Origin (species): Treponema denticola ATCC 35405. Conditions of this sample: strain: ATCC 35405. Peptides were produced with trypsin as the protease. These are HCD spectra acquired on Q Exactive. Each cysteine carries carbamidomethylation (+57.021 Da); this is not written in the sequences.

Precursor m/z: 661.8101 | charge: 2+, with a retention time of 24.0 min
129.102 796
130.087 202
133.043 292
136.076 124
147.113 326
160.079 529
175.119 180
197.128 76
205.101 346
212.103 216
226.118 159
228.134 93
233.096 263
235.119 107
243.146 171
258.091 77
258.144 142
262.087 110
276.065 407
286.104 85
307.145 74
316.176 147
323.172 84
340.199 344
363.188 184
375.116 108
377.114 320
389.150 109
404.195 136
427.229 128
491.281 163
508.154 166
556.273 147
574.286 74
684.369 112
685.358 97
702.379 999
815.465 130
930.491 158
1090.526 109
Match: MTCDIPNKSEK (very strong, 99%)
Modifications: only the fixed ones
Monoisotopic mass: 1321.6006 Da
Error: +3.8 ppm
Share of listed intensity explained: 77%
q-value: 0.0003
Organism: Treponema denticola
Residues whose order the peaks leave open: M1-T2, P6-N7, S9-E10
Marked peaks:
129.102 796 y1-H2O
130.087 202 y1-NH3
133.043 292 immonium C(cam)
136.076 124 unassigned
147.113 326 y1
160.079 529 unassigned
175.119 180 unassigned
197.128 76 unassigned
205.101 346 a2
212.103 216 internal PN
226.118 159 unassigned
228.134 93 unassigned
233.096 263 b2
235.119 107 unassigned
243.146 171 internal NK
258.091 77 unassigned
258.144 142 y2-H2O
262.087 110 internal TC
276.065 407 internal CD
286.104 85 unassigned
307.145 74 unassigned
316.176 147 unassigned
323.172 84 unassigned
340.199 344 internal PNK
363.188 184 y3
375.116 108 b3-H2O
377.114 320 internal TCD
389.150 109 internal CDI
404.195 136 unassigned
427.229 128 internal PNKS
491.281 163 y4
508.154 166 b4
556.273 147 internal PNKSE
574.286 74 unassigned
684.369 112 y6-H2O
685.358 97 y6-NH3
702.379 999 y6
815.465 130 y7
930.491 158 y8
1090.526 109 y9